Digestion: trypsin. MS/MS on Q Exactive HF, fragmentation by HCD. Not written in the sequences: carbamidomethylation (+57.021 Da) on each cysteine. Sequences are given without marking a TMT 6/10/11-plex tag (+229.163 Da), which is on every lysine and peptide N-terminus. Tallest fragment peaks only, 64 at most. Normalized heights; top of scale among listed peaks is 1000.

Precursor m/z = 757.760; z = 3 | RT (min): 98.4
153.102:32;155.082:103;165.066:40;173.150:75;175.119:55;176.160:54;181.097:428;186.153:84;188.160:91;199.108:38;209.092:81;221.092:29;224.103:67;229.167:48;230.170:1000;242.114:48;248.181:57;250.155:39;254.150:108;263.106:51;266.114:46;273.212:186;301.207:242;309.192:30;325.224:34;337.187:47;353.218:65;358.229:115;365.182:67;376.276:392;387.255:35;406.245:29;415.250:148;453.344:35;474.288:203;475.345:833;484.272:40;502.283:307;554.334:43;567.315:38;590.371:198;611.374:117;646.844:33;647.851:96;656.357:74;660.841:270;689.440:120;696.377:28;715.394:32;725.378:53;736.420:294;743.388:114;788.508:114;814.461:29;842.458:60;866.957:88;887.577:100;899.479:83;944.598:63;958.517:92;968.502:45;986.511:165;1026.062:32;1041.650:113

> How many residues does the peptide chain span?
Residues: 20.

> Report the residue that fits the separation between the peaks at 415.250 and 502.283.
Gap of 87.033 observed, consistent with residue mass 87.032 for serine (S).

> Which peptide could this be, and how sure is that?
AGGSPGSVGSPM[+15.9949]PGVVVDVK
How sure: highly likely

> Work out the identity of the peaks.
int PG (155.082); int GSP-H2O (224.103); intact tag (230.170); int GSP (242.114); int PGV (254.150); a1 (273.212); b1 (301.207); int PGVV (353.218); b2 (358.229); y1 (376.276); a3 (387.255); b3 (415.250); a4 (474.288); y2 (475.345); b4-H2O (484.272); b4 (502.283); int PGVVVD (567.315); y3 (590.371); b6 (656.357); y4 (689.440); y12++ (715.394); b7-H2O (725.378); prec-CH4SO+++ (736.420); b7 (743.388); y5 (788.508); a8 (814.461); b8 (842.458); y6 (887.577); b9 (899.479); y7 (944.598); a10 (958.517); b10-H2O (968.502); b10 (986.511); y8 (1041.650)

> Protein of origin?
pyruvate carboxylase (EHUX00137_LOCUS17370, A0A7S3SBE0), residues 1198 to 1217; it is shared, with other genes numbering 3.

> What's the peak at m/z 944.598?
m/z 944.598 is due to y7, that is, the last 7 residues (GVVVDVK), charge 1+.